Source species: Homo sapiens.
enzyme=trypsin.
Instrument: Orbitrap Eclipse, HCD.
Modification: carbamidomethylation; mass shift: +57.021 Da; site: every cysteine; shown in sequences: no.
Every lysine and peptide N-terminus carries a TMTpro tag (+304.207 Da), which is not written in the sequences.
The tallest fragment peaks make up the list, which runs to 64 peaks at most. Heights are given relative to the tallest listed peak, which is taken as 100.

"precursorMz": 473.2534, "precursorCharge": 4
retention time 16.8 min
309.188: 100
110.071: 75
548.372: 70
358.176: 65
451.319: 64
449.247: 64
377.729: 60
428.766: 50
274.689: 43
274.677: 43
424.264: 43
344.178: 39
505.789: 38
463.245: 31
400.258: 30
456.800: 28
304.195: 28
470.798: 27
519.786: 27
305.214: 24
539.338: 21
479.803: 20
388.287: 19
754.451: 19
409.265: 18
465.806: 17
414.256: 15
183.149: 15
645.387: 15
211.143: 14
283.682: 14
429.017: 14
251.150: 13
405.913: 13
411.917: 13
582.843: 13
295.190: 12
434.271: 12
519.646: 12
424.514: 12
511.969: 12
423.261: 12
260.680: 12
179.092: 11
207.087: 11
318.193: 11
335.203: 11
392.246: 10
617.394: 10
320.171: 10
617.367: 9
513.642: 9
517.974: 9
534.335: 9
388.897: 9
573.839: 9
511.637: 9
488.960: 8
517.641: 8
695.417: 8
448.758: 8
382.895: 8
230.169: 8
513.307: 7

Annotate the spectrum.
y1	451.32
y2	548.37
y2²⁺	274.69
b1	392.25
b2²⁺	274.68
b3²⁺	358.18
b5²⁺	463.25
b6²⁺	519.79
y3-H3PO4	617.39
y4-H3PO4	754.45
y4-H3PO4²⁺	377.73
y5-H3PO4²⁺	434.27
b3-H3PO4	617.37
b3-H3PO4²⁺	309.19
b5-H3PO4²⁺	414.26
b6-H3PO4²⁺	470.80
prec-H3PO4⁴⁺	448.76
PI-CO internal	183.15
PI internal	211.14
IH internal	251.15
immonium H	110.07
whole tag	305.21

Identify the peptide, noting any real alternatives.
SRS[Phospho]PIIHS[Phospho]PK
P(correct): 99%

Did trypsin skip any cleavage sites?
After R2; 1 in total.

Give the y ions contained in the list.
y1 and y2.

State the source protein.
Pre-mRNA cleavage complex 2 protein Pcf11 (PCF11, O94913), residues 487 to 496.

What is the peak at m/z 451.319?
The peak at m/z 451.319 is y1: the last residue (K), charge 1+.